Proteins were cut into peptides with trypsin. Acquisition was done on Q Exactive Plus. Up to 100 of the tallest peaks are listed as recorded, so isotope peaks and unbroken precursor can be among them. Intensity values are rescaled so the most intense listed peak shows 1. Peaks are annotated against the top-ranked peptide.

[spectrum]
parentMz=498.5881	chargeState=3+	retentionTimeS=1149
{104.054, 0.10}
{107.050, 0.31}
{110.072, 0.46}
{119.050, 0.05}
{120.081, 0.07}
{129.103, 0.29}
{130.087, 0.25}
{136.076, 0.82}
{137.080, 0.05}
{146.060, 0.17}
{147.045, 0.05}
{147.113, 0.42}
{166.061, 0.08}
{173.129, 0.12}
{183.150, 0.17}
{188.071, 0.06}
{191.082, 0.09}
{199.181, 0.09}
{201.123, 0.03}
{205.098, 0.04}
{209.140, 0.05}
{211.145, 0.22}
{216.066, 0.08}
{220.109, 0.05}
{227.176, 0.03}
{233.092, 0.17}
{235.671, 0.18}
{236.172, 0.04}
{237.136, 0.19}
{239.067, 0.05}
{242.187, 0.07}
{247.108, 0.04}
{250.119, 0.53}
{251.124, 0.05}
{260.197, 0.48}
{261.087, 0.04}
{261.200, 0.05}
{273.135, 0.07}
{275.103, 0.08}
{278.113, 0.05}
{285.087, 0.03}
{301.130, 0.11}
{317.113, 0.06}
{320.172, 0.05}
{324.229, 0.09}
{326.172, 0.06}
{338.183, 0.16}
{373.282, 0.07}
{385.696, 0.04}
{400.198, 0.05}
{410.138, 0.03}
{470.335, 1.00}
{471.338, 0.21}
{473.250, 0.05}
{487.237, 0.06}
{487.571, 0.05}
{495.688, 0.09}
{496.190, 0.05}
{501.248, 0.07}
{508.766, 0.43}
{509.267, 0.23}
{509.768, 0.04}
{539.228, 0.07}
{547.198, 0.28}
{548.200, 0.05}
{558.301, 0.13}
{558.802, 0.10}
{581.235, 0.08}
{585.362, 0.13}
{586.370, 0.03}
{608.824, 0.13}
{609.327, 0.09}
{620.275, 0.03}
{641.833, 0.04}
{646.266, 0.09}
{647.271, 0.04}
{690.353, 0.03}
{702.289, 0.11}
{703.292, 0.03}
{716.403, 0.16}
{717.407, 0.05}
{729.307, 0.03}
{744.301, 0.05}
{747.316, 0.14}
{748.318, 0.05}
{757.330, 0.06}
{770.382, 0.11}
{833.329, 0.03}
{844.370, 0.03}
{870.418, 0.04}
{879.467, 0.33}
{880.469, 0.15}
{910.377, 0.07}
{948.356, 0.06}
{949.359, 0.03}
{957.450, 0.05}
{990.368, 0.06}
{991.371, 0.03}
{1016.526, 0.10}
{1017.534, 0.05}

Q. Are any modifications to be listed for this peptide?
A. No, nothing to report.

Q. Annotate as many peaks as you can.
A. y1 +K = 147.11, y2 +I = 260.20, y3 +I = 373.28, y4 +P = 470.34, y4²⁺ = 235.67, y5 +D = 585.36, y6 +M = 716.40, y7 +Y = 879.47, y8 +H = 1016.53, y8²⁺ = 508.77, y9²⁺ +V = 558.30, y10²⁺ +T = 608.82, y11²⁺ +Y = 690.35, b2 +NY = 278.11, y1-H2O = 129.10, y1-NH3 = 130.09, y2-H2O = 242.19, b2-NH3 = 261.09, a2 = 250.12, int TV-CO = 173.13, int PI-CO = 183.15, int II-CO = 199.18, int TV = 201.12, int VH-CO = 209.14, int PI = 211.15, int II = 227.18, int VH = 237.14, int HY-CO = 273.14, int HY = 301.13, int TVH-H2O = 320.17, int PII = 324.23, int DPI = 326.17, int TVH = 338.18, int VHY = 400.20, int YMD = 410.14, int YTVH = 501.25, int HYMD = 547.20, imm M = 104.05, imm H = 110.07, imm Y = 136.08, imm Y iso1 = 137.08, y4²⁺ iso1 = 236.17, a2 iso1 = 251.12, y2 iso1 = 261.20, y4 iso1 = 471.34, y8²⁺ iso1 = 509.27, y8²⁺ iso2 = 509.77, int HYMD iso1 = 548.20, y9²⁺ iso1 = 558.80, y5 iso1 = 586.37, y10²⁺ iso1 = 609.33, y6 iso1 = 717.41, y7 iso1 = 880.47, y8 iso1 = 1017.53

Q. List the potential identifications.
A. NYTVHYMDPIIK
Probability correct: 99%

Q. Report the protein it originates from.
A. Uncharacterized protein (PF3D7_1404200, Q8IM52), residues 88 to 99.

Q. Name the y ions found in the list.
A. y1, y2, y3, y4, y5, y6, y7, y8, y9, y10 and y11.

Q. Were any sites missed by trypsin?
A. None.